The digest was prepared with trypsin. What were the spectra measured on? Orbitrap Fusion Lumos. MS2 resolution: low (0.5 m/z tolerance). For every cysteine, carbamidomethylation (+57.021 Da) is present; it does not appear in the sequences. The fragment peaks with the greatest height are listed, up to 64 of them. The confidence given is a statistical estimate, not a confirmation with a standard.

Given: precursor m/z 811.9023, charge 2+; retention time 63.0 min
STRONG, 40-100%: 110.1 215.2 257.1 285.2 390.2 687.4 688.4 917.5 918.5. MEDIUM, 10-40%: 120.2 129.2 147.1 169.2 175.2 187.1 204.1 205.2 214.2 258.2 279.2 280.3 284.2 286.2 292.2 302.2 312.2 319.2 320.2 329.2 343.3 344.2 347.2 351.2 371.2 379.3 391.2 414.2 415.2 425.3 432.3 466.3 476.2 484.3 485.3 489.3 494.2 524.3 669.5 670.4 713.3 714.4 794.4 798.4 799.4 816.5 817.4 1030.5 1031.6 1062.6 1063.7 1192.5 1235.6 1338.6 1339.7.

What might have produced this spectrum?
VDSSGFLTEPTVADGK
Reliability: 99%
Also possible: none

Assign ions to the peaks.
120.2: imm(F); 129.2: y1-H2O+; 147.1: y1+; 187.1: a2+ or y2-NH3+; 204.1: y2+; 215.2: b2+; 284.2: b3-H2O+; 302.2: b3+; 319.2: y3+; 371.2: b4-H2O+; 390.2: y4+; 391.2: y4+ isotope; 489.3: y5+; 669.5: y7-H2O+; 687.4: y7+; 798.4: y8-H2O+; 799.4: y8-NH3+; 816.5: y8+; 917.5: y9+; 918.5: b9-H2O+; 1030.5: y10+

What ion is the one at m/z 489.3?
That's y5+ at m/z 489.3, in other words the last 5 residues (VADGK), charge 1+.

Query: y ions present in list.
y1, y2, y3, y4, y5, y7, y8, y9 and y10.